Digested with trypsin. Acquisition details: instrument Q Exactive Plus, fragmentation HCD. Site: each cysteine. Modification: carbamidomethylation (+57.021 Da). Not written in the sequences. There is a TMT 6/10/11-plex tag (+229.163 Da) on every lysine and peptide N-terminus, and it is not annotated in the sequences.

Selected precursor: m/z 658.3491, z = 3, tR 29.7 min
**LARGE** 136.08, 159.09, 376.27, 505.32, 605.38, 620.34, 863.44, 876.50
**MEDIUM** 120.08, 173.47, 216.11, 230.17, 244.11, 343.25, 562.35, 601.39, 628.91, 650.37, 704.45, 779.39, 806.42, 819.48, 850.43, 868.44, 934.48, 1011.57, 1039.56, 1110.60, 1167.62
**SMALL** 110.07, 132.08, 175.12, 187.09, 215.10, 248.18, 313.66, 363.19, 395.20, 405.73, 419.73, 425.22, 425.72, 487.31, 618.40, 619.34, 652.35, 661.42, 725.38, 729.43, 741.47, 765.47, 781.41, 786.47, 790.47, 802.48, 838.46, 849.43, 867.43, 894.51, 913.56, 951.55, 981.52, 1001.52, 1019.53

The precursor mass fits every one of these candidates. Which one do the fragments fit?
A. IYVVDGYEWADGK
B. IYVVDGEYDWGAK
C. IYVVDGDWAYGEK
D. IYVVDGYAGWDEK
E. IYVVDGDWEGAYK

D, i.e. IYVVDGYAGWDEK. Matched b and y ions stand at 8 for A, 6 for B, 7 for C, 14 for D and 6 for E.

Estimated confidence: 0.99
Ion assignments:
136.08 → imm. Y
159.09 → imm. W
215.10 → internal VD
216.11 → internal GW-CO
230.17 → tag ion
244.11 → internal GW
343.25 → b1
376.27 → y1
395.20 → y4-NH3 2+
487.31 → y2-H2O
505.32 → y2
605.38 → b3
620.34 → y3
652.35 → precursor-H2O 3+
704.45 → b4
806.42 → y4
819.48 → b5
863.44 → y5
876.50 → b6
934.48 → y6
1011.57 → a7
1039.56 → b7
1110.60 → b8
1167.62 → b9